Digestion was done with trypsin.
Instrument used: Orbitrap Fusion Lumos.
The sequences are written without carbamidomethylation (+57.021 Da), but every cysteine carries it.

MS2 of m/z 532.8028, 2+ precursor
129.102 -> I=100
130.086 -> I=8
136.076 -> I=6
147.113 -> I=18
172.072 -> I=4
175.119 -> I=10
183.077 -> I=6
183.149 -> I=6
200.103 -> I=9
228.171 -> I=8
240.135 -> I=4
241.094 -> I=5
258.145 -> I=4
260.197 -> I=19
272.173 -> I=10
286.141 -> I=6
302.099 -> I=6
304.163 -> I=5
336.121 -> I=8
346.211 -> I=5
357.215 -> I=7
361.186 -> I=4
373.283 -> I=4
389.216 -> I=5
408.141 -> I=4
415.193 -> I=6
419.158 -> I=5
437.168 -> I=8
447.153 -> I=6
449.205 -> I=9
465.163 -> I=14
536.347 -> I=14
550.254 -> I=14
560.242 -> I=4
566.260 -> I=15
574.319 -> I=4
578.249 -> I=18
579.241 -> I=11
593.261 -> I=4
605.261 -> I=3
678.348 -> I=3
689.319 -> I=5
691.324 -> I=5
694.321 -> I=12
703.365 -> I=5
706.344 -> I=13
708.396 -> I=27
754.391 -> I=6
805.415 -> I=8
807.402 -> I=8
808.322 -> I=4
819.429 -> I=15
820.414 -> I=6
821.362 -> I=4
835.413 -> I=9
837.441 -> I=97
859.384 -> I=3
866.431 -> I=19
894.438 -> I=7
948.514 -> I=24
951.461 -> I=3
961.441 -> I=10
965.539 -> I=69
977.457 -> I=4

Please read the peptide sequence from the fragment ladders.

The precursor is at m/z 532.8028, its charge is 2+, and its neutral mass is 1063.591 Da.

y-ion series, C-terminus onward, starting at 19.018 (water plus a proton):
y1 147.113: +128.095 = K
y2 260.197: +113.084 = L/I
y3 373.283: +113.086 = L/I
y4 536.347: +163.064 = Y
y6 708.396: +172.049 = a gap that fits D + G (order open)
y7 837.441: +129.045 = E
y8 965.539: +128.098 = K
End of the y ladder to MH+: 99.06 = V

b series, read from the N-terminus, beginning at a proton (1.007):
b2 228.171: +227.164 = a gap that fits K + V (order open)
b3 357.215: +129.044 = E
b(n) 805.415: +448.200 = residues left unassigned
Last b ion to whole peptide (MH+, less water): 241.17 = a gap that fits K + L/I (order open)

These steps get as far as VKE<gap 172.049>YLLK, leaving the gaps open. Mass does not tell L from I, so L stands for either.

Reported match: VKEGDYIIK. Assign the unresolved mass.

GD weighs 172.048, for the gap of 172.049.
The peptide's calculated mass is 1063.591 Da.

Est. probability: 0.99
Fragment matches: y1-H2O = 129.102, y1-NH3 = 130.086, immonium Y = 136.076, y1 = 147.113, b2 = 228.171, int(KE-H2O) = 240.135, int(KE) = 258.145, y2 = 260.197, int(EGD) = 302.099, int(GDY) = 336.121, b3 = 357.215, y3 = 373.283, int(GDYI) = 449.205, int(EGDY) = 465.163, y4 = 536.347, y6 = 708.396, b7 = 805.415, y7-H2O = 819.429, y7-NH3 = 820.414, y7 = 837.441, y8-NH3 = 948.514, y8 = 965.539
Looks chimeric with: AQYEDIAQK (2+, m/z 533.26): b2 = 200.103, y3 = 346.211, y5 = 574.319, y6 = 703.365, y7 = 866.431